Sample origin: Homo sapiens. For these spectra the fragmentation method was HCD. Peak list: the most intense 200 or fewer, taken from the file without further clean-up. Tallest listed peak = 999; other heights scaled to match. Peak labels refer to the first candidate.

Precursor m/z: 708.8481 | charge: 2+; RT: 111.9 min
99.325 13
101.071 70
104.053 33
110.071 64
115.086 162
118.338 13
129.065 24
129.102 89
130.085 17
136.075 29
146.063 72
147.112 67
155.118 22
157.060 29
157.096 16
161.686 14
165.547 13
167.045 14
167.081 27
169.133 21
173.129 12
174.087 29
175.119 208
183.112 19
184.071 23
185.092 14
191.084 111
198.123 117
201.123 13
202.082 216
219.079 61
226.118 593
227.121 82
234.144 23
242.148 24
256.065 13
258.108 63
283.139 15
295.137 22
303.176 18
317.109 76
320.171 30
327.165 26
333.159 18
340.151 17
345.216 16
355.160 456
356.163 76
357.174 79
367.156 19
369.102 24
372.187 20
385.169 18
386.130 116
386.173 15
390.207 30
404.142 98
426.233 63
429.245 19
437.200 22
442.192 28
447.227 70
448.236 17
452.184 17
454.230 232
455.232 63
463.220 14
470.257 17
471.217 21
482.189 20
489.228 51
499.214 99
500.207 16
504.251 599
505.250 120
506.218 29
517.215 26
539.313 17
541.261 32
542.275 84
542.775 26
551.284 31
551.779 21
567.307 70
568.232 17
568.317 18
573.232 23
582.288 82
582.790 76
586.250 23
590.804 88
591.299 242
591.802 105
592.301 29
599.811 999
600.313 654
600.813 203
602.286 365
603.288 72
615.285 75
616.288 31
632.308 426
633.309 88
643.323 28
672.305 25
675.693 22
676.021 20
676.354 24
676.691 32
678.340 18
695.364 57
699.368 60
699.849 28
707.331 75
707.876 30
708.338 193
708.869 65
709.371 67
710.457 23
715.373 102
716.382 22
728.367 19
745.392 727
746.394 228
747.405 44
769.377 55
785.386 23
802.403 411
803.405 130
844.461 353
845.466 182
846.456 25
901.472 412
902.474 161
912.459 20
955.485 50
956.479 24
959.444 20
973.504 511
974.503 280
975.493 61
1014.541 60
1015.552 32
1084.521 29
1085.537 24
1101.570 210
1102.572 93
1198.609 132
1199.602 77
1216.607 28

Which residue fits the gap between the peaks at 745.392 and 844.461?
Gap 99.069: valine (V), residue mass 99.068.

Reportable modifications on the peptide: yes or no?
No.

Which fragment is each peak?
175.119 [y1 +R]; 303.176 [y2 +Q]; 390.207 [y3 +S]; 447.227 [y4 +G]; 504.251 [y5 +G]; 632.308 [y6 +Q]; 745.392 [y7 +L]; 844.461 [y8 +V]; 973.504 [y9 +E]; 1101.570 [y10 +Q]; 551.284 [y10++]; 1198.609 [y11 +P]; 599.811 [y11++]; 643.323 [y12++ +S]; 219.079 [b2 +MS]; 573.232 [b5 +PQE]; 672.305 [b6 +V]; 785.386 [b7 +L]; 615.285 [y6-NH3]; 728.367 [y7-NH3]; 955.485 [y9-H2O]; 542.275 [y10-H2O++]; 590.804 [y11-H2O++]; 591.299 [y11-NH3++]; 191.084 [a2]; 699.849 [parent-H2O++]; 157.096 [internal SP-CO]; 167.081 [internal SP-H2O]; 184.071 [internal GGS-H2O]; 185.092 [internal SP]; 198.123 [internal PQ-CO]; 202.082 [internal GGS]; 226.118 [internal PQ]; 242.148 [internal LQ]; 258.108 [internal QE]; 355.160 [internal PQE]; 357.174 [internal QEV]; 442.192 [internal SPQE]; 454.230 [internal PQEV]; 470.257 [internal QEVL]; 101.071 [immonium Q]; 104.053 [immonium M]; 227.121 [internal PQ iso1]; 356.163 [internal PQE iso1]; 455.232 [internal PQEV iso1]; 542.775 [y10-H2O++ iso1]; 591.802 [y11-NH3++ iso1]; 592.301 [y11-NH3++ iso2]; 600.313 [y11++ iso1]; 600.813 [y11++ iso2]; 616.288 [y6-NH3 iso1]; 633.309 [y6 iso1]; 746.394 [y7 iso1]; 845.466 [y8 iso1]; 974.503 [y9 iso1]; 1102.572 [y10 iso1]

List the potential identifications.
MSPQEVLQGGSQR
Posterior probability: 0.99

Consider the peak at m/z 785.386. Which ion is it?
m/z 785.386 is b7: the first 7 residues (MSPQEVL), charge 1+.

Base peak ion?
m/z 599.811 is assigned as y11++, that is, the last 11 residues (PQEVLQGGSQR), charge 2+.